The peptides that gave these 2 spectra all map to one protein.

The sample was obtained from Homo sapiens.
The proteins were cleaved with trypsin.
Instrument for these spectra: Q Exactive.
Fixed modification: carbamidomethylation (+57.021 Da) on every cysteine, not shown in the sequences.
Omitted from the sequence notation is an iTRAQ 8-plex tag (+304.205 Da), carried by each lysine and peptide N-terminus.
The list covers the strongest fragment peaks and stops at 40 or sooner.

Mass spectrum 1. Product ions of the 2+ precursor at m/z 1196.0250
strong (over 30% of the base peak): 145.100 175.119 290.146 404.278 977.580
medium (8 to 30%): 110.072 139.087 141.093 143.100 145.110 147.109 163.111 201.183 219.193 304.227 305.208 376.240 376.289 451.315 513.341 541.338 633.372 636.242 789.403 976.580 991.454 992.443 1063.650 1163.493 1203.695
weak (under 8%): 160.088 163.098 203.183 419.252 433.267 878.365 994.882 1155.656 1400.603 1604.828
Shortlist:
1. VHTECCHGDLLECADDR: 0.99
What each peak is: b1 404.28 | y1 175.12 | y2 290.15 | y8 991.45 | y5 636.24 | b2 541.34 | imm(H) 110.07 | a1 376.29 | a2 513.34 | y10 1163.49 | b9 1400.60 | y7 878.37

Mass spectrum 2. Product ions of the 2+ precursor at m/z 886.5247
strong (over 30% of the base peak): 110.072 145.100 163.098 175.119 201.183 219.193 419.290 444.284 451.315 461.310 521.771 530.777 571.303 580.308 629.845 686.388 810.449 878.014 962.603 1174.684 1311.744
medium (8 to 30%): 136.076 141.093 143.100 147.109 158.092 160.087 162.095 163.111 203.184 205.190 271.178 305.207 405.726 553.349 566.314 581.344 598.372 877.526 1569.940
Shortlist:
1. RHPDYSVVLLLR: 0.99
What each peak is: y1 175.12 | y8 962.60 | b8^2+ 629.85 | imm(H) 110.07 | b4 810.45 | y10 1174.68 | b1 461.31 | b7^2+ 580.31 | y11 1311.74 | p-NH3^2+ 878.01 | b6-H2O^2+ 521.77 | b9^2+ 686.39 | b7-H2O^2+ 571.30 | b6^2+ 530.78 | imm(Y) 136.08 | b2-NH3 581.34 | y1-NH3 158.09 | p-H2O^2+ 877.53 | y2-NH3 271.18 | b2 598.37

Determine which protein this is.
Albumin (ALB, P02768).

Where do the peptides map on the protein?
VHTECCHGDLLECADDR (265-281), RHPDYSVVLLLR (361-372).

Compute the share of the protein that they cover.
Of 609 residues, they cover 29 (5%).